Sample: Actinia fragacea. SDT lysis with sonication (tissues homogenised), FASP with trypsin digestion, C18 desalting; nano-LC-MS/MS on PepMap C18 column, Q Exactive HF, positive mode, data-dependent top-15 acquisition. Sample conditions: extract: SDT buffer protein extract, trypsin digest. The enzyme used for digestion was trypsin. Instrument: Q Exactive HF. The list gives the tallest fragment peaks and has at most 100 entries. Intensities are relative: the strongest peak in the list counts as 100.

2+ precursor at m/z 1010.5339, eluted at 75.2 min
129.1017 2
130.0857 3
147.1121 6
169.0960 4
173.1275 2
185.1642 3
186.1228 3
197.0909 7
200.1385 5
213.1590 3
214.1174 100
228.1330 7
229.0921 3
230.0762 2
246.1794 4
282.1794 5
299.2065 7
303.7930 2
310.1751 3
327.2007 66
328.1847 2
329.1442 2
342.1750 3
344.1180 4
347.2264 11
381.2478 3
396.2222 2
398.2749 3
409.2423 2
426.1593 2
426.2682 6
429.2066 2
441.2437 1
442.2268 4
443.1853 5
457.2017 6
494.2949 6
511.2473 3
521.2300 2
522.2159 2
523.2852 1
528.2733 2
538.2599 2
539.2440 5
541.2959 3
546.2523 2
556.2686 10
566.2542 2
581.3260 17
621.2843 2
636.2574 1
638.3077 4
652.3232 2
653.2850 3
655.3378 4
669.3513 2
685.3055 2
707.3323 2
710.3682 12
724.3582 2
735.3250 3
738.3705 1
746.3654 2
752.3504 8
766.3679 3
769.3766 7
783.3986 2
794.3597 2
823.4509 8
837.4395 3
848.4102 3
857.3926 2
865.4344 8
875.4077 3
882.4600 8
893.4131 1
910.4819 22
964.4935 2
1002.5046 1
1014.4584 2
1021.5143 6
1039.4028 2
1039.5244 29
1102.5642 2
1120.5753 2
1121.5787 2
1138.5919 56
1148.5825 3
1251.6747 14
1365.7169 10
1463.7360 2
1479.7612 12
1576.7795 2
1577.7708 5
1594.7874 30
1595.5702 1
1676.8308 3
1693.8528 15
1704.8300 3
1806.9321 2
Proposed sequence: VNIVDNNIVESLESFTVK (confidence 99%)
Explained intensity: 84% | Bonds covered: 16 of 17 | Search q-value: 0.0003 | From protein: Uncharacterized protein LOC116303960 (LOC116303960, A0A6P8IT64) | Protein positions: 808-825 | Neutral mass: 2019.053 Da
What each peak is:
129.1017	y1-H2O+
130.0857	y1-NH3+
147.1121	y1+
185.1642	internal-IV-CO
186.1228	a2+
197.0909	b2-NH3+
200.1385	internal-NI-CO
213.1590	internal-IV
214.1174	b2+
228.1330	internal-NI
229.0921	internal-NN
230.0762	internal-DN
246.1794	y2+
299.2065	a3+
310.1751	b3-NH3+
327.2007	b3+
328.1847	internal-IVD
329.1442	internal-VDN
342.1750	internal-NNI
344.1180	internal-DNN
347.2264	y3+
398.2749	a4+
409.2423	b4-NH3+
426.2682	b4+
441.2437	internal-NNIV
442.2268	internal-NIVD
443.1853	internal-VDNN
457.2017	internal-DNNI
494.2949	y4+
523.2852	b5-H2O+
541.2959	b5+
581.3260	y5+
638.3077	b6-NH3+
655.3378	b6+
710.3682	y6+
752.3504	b7-NH3+
769.3766	b7+
823.4509	y7+
865.4344	b8-NH3+
882.4600	b8+
910.4819	y8+
1021.5143	y9-H2O+
1039.5244	y9+
1120.5753	y10-H2O+
1121.5787	y10-H2O+ M+1
1138.5919	y10+
1251.6747	y11+
1365.7169	y12+
1479.7612	y13+
1576.7795	y14-H2O+
1577.7708	y14-NH3+
1594.7874	y14+
1676.8308	y15-NH3+
1693.8528	y15+
1806.9321	y16+